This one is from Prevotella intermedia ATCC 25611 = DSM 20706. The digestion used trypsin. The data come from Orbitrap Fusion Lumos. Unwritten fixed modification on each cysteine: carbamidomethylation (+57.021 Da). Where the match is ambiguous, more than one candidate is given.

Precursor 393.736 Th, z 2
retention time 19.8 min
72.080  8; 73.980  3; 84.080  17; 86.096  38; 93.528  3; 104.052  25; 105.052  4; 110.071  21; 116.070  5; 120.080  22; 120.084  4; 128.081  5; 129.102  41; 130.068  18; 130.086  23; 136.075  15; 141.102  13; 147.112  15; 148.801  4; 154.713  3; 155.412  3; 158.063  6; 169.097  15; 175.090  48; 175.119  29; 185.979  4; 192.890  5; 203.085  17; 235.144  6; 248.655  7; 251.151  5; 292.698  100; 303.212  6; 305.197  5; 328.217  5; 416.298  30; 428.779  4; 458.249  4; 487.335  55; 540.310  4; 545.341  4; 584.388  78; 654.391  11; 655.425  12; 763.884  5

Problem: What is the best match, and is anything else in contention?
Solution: MAPALKR - 99%

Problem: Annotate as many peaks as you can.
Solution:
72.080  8 [?]; 73.980  3 [?]; 84.080  17 [Imm-K-17]; 86.096  38 [Imm-L/I]; 93.528  3 [?]; 104.052  25 [Imm-M]; 105.052  4 [?]; 110.071  21 [?]; 116.070  5 [?]; 120.080  22 [?]; 120.084  4 [?]; 128.081  5 [?]; 129.102  41 [?]; 130.068  18 [?]; 130.086  23 [?]; 136.075  15 [?]; 141.102  13 [int(AP-28)]; 147.112  15 [?]; 148.801  4 [?]; 154.713  3 [?]; 155.412  3 [?]; 158.063  6 [?]; 169.097  15 [int(AP)]; 175.090  48 [a2]; 175.119  29 [y1]; 185.979  4 [?]; 192.890  5 [?]; 203.085  17 [b2]; 235.144  6 [?]; 248.655  7 [?]; 251.151  5 [?]; 292.698  100 [y5(2+)]; 303.212  6 [y2]; 305.197  5 [?]; 328.217  5 [y6(2+)]; 416.298  30 [y3]; 428.779  4 [?]; 458.249  4 [?]; 487.335  55 [y4]; 540.310  4 [?]; 545.341  4 [?]; 584.388  78 [y5]; 654.391  11 [?]; 655.425  12 [y6]; 763.884  5 [?]

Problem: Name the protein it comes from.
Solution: NADH-quinone oxidoreductase subunit B (nuoB, A0A0H5BMP9), residues 105 to 111.

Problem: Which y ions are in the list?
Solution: y1, y2, y3, y4, y5 and y6.